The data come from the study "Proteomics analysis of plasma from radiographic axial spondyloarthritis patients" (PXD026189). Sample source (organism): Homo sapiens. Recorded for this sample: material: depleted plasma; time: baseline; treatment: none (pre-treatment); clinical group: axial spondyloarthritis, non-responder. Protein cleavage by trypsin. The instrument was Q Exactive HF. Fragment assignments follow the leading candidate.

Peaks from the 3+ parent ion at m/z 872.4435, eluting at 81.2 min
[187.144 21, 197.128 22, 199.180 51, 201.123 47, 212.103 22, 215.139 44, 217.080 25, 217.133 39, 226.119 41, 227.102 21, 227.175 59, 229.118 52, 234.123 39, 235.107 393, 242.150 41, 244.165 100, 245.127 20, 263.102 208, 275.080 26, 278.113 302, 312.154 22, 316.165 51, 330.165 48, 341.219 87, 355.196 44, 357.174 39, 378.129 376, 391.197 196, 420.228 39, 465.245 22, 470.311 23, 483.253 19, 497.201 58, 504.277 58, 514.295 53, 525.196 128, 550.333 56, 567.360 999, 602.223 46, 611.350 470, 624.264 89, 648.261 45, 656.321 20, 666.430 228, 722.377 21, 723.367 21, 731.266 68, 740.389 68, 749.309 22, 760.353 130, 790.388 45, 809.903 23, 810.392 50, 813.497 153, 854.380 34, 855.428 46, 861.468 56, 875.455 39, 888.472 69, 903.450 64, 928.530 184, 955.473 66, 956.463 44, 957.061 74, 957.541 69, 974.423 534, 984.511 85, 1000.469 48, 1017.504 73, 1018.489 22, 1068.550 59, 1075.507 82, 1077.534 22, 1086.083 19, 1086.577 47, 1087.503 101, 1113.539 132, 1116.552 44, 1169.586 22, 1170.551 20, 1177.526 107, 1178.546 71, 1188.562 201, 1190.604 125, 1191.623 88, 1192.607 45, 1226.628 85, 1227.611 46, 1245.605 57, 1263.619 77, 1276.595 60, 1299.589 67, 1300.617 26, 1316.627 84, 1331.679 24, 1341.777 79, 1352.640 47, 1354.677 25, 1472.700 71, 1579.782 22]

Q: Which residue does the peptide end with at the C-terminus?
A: Lysine (K).

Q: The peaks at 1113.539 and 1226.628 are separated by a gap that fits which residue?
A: It works out to 113.089, which fits leucine or isoleucine (L/I) (residue mass 113.084).

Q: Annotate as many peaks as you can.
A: y5 at 514.30, y6 +P at 611.35, y7 +E at 740.39, y8 +Y at 903.45, y9 +N at 1017.50, y10 +C(cam) at 1177.53, y11 +V at 1276.60, b2 +LQ at 242.15, b6 at 656.32, b9 +TNI at 984.51, b10 +E at 1113.54, b11 +L at 1226.63, y7-H2O at 722.38, y7-NH3 at 723.37, y9-NH3 at 1000.47, b8-NH3 at 854.38

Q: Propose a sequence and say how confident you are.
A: LQGVEETNIELLVC(cam)NYEPPGNVK
Assignment confidence: highly likely

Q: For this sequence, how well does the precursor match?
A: The expected m/z is 872.4389, making the error +5.3 ppm.